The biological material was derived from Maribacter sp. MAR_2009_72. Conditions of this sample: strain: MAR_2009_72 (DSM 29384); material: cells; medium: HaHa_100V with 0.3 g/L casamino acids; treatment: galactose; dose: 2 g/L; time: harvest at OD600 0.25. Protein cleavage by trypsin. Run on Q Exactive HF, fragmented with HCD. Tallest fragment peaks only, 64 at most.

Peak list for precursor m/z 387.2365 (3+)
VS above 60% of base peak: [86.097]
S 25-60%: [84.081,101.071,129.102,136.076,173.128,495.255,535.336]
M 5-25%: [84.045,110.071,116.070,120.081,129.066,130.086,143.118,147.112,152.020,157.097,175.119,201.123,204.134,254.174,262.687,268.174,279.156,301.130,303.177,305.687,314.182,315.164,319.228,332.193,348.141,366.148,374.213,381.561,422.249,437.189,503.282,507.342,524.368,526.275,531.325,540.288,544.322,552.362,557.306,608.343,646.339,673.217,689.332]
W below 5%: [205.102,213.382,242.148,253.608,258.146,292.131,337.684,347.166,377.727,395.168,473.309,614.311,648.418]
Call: KRPGLIYQGK
Match confidence: secure
Calculated mass: 1158.6873 Da
Precursor error: +0.3 ppm
Explained intensity: 52%
Backbone bonds with an ion: 5 of 9
Precursor neutral mass: 1158.688 Da
Order taken from the database: K1-L5
Annotation: 84.045 -> imm(Q-NH3) | 84.081 -> imm(K-NH3) | 86.097 -> imm(L/I) | 101.071 -> imm(Q) | 129.102 -> y1-H2O | 130.086 -> y1-NH3 | 136.076 -> imm(Y) | 147.112 -> y1 | 204.134 -> y2 | 268.174 -> b2-NH3 | 314.182 -> y3-H2O | 315.164 -> y3-NH3 | 332.193 -> y3 | 381.561 -> precursor-NH3³⁺ | 422.249 -> b4-NH3 | 495.255 -> y4 | 524.368 -> a5 | 535.336 -> b5-NH3 | 552.362 -> b5 | 608.343 -> y5 | 648.418 -> b6-NH3